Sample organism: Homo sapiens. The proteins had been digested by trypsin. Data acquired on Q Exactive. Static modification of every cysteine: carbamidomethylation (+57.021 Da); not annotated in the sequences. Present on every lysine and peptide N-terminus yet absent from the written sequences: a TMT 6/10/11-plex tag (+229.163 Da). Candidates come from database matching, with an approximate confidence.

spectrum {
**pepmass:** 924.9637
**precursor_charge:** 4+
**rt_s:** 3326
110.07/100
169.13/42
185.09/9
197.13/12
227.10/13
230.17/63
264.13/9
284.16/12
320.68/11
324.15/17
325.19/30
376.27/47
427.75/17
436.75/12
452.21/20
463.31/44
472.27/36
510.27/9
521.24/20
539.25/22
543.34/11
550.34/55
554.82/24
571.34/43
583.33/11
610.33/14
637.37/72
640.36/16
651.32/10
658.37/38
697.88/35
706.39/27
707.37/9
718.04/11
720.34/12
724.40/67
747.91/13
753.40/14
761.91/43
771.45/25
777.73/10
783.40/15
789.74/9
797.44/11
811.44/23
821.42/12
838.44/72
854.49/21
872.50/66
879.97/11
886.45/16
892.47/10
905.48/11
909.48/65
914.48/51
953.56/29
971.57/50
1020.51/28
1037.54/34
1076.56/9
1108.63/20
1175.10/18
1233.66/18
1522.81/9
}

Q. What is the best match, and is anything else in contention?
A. GGQVSLTVHGTQQVHS[+79.9663]PPEQSPVQANSSSSK
Reliability: high, 95%

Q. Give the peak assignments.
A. Imm-H at 110.07; y6 at 838.44; y4 at 637.37; y5 at 724.40; b7 at 872.50; y7 at 909.48; tag ion at 230.17; y3 at 550.34; b16-H3PO4²⁺ at 914.48; b8 at 971.57; y1 at 376.27; y2 at 463.31; b13²⁺ at 761.91; b4 at 571.34; int(PV-CO) at 169.13; b5 at 658.37; b3 at 472.27; b12²⁺ at 697.88; y8 at 1037.54; int(PVQ) at 325.19; b8-H2O at 953.56; y8-NH3 at 1020.51; y5-H2O at 706.39; b6 at 771.45; b9²⁺ at 554.82; b14²⁺ at 811.44; int(PPEQS) at 539.25; b7-H2O at 854.49; b9 at 1108.63; int(PPEQ) at 452.21; y10 at 1233.66; int(PPE) at 324.15; b5-H2O at 640.36; y15²⁺ at 886.45; b13-NH3²⁺ at 753.40; int(PE) at 227.10; int(PV) at 197.13; y6-NH3 at 821.42; int(SPV) at 284.16; a4 at 543.34; b10²⁺ at 583.33; b15²⁺ at 879.97; y8-H2O²⁺ at 510.27; b13 at 1522.81; y5-NH3 at 707.37; int(SP) at 185.09

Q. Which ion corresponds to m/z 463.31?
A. Peak at m/z 463.31, assigned y2: the last 2 residues (SK), charge 1+.

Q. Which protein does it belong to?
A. MHC class II regulatory factor RFX1 (RFX1, P22670), residues 189 to 219.

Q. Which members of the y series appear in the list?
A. y1, y2, y3, y4, y5, y6, y7, y8, y10 and y15.